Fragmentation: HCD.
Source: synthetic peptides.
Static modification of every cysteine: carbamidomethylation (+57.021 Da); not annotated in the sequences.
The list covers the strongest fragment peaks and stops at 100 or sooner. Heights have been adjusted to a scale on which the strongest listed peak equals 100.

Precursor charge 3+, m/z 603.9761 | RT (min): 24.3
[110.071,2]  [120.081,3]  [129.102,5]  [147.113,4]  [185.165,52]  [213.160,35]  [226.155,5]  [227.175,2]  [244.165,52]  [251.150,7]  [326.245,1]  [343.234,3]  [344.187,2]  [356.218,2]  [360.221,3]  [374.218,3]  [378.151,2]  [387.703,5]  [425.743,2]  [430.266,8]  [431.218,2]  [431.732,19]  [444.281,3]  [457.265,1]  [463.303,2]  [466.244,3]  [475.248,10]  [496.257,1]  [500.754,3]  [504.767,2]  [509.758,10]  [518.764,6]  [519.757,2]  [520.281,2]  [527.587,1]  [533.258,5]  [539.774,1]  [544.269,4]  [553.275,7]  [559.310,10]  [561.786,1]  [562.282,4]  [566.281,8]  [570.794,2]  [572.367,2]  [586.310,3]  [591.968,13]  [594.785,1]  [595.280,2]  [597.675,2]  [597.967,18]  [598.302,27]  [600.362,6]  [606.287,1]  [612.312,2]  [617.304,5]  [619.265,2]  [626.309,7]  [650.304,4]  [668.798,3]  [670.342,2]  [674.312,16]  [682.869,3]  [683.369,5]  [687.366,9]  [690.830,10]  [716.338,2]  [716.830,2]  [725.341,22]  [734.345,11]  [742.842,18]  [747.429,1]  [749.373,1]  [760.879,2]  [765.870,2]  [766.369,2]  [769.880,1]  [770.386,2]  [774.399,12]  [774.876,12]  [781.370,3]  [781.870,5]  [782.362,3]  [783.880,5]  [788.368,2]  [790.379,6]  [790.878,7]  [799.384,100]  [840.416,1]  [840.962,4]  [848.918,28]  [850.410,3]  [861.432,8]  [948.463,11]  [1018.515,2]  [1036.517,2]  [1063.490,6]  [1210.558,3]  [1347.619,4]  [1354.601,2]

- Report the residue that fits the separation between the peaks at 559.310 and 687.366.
  Gap of 128.056 observed, consistent with residue mass 128.059 for glutamine (Q).

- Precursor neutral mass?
  With 1.00728 as the proton mass, (m/z − 1.00728) × 3 = 1808.906 Da.

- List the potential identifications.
  IVLHHFDSSSQESVPK 0.99

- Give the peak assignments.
  m/z 110.07: imm(H)
m/z 120.08: imm(F)
m/z 129.10: y1-18
m/z 147.11: y1
m/z 185.17: a2
m/z 213.16: b2
m/z 226.16: y2-18
m/z 244.17: y2
m/z 251.15: internal LH
m/z 326.25: b3
m/z 343.23: y3
m/z 344.19: y6(2+)
m/z 374.22: b6(2+)
m/z 387.70: y7(2+)
m/z 430.27: y4
m/z 431.22: y8(2+)
m/z 431.73: b7(2+)
m/z 463.30: b4
m/z 466.24: b8-18(2+)
m/z 475.25: b8(2+)
m/z 509.76: b9-18(2+)
m/z 518.76: b9(2+)
m/z 533.26: y14(3+)
m/z 553.28: b10-18(2+)
m/z 559.31: y5
m/z 562.28: b10(2+)
m/z 566.28: y15(3+)
m/z 572.37: a5
m/z 597.97: precursor-18(3+)
m/z 598.30: precursor-17(3+)
m/z 600.36: b5
m/z 617.30: b11-18(2+)
m/z 626.31: b11(2+)
m/z 670.34: y6-17
m/z 674.31: y12(2+)
m/z 687.37: y6
m/z 690.83: b12(2+)
m/z 725.34: b13-18(2+)
m/z 734.35: b13(2+)
m/z 742.84: y13(2+)
m/z 747.43: b6
m/z 774.40: y7
m/z 774.88: b14-18(2+)
m/z 783.88: b14(2+)
m/z 790.38: y14-18(2+)
m/z 790.88: y14-18(2+) isotope
m/z 799.38: y14(2+)
m/z 848.92: y15(2+)
m/z 861.43: y8
m/z 948.46: y9
m/z 1018.52: b9-18
m/z 1036.52: b9
m/z 1063.49: y10
m/z 1210.56: y11
m/z 1347.62: y12